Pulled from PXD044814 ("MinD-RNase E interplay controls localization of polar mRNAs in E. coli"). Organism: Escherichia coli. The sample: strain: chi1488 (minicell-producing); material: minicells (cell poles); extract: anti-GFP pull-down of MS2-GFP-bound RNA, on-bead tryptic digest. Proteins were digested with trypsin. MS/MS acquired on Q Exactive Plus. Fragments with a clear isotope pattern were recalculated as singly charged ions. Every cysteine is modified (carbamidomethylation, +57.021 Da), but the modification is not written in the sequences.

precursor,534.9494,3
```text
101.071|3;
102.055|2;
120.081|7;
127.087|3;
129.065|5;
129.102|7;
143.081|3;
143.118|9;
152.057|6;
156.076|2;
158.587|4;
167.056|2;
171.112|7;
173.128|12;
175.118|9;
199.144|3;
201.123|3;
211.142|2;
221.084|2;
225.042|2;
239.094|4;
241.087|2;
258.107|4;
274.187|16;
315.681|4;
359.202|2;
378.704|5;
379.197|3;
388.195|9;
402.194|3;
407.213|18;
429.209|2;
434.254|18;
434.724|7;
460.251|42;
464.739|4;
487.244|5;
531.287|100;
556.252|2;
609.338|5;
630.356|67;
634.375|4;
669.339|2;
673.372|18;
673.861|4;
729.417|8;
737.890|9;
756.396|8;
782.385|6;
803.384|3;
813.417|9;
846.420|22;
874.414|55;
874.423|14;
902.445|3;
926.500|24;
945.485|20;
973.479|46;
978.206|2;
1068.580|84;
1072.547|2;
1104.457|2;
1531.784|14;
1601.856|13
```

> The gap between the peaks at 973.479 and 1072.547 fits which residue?
Delta = 99.068; match: valine (V) (residue mass 99.068).

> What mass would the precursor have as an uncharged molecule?
It is 1601.826 Da, since (m/z − 1.00728) × 3 gives that value.

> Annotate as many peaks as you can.
101.071 (a2) | 102.055 (immonium E) | 120.081 (immonium F) | 129.065 (b2) | 143.118 (AV-CO internal) | 171.112 (AV internal) | 175.118 (y1) | 199.144 (VV internal) | 258.107 (b3) | 274.187 (y2) | 315.681 (y6 2+) | 402.194 (b8 2+) | 460.251 (y4) | 487.244 (b10 2+) | 531.287 (y5) | 609.338 (y12 2+) | 630.356 (y6) | 673.372 (y13 2+) | 729.417 (y7) | 737.890 (y14 2+) | 803.384 (b8) | 846.420 (a9) | 874.414 (b9) | 945.485 (a10) | 973.479 (b10) | 1072.547 (b11) | 1531.784 (y15)

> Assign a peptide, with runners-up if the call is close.
AGEQGRGFAVVAGEVR - 0.99

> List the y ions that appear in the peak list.
y1, y2, y4, y5, y6, y7, y12, y13, y14 and y15.